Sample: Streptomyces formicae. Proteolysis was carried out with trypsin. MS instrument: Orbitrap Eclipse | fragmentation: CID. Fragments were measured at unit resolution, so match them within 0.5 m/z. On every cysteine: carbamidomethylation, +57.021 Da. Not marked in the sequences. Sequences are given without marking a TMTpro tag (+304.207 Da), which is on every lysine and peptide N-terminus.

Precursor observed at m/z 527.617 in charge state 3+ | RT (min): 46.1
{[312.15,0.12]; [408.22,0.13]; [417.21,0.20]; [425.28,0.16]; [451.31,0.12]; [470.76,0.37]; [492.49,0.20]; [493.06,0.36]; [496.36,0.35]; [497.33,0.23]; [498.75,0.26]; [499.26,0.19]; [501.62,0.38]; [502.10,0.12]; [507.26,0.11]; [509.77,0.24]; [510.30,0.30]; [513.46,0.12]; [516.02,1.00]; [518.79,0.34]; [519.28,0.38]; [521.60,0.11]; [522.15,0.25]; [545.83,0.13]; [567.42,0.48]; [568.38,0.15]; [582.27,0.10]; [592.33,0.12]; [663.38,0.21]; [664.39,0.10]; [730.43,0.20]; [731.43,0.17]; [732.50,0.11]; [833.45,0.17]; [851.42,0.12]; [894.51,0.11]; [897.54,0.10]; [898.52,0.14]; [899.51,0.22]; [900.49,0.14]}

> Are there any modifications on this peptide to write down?
None to report.

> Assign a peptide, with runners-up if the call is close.
TEGASTYAALHR, confident, 99%

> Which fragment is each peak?
567.42: y5, 496.36: y4, 498.75: b7-H2O²⁺, 663.38: b4, 730.43: y6, 417.21: b6-H2O²⁺, 833.45: b6-H2O, 425.28: y3, 568.38: y5 iso1, 408.22: y3-NH3, 312.15: y2, 592.33: b3, 851.42: b6, 521.60: parent-H2O³⁺, 664.39: b4 iso1

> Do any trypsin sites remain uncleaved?
None.

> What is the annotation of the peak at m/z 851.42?
Assignment for m/z 851.42: b6, i.e. the first 6 residues (TEGAST), charge 1+.

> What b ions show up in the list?
b3, b4 and b6.

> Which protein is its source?
Altered inheritance of mitochondria protein 6 (KY5_0770c, A0A291Q2Q2), residues 129 to 140.